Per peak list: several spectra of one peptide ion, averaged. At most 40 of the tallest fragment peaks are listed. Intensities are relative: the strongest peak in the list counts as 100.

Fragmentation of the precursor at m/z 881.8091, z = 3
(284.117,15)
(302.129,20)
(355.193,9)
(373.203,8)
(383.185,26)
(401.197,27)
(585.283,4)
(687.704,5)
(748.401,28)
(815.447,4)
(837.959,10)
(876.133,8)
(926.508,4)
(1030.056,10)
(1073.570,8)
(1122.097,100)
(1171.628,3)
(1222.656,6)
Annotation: 926.508 [y(8)], 837.959 [y(15) 2+], 1030.056 [y(19) 2+], 1073.570 [y(20) 2+ +S], 1122.097 [y(21) 2+ +P], 1171.628 [y(22) 2+ +V], 302.129 [b(3) +AET], 401.197 [b(4) +V], 585.283 [b(6) +PS], 284.117 [b(3)-H2O], 383.185 [b(4)-H2O], 373.203 [a(4)], 876.133 [precursor-NH3 3+]
Peptide call: AETVPSPSLSPPVKPTEPEPEILTK (strong, 90%)
Modified residues: none | Chemical formula: C119H195N27O40 | Bond coverage: 6 of 24

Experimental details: This one is from Zea mays. Which fragmentation method? CID.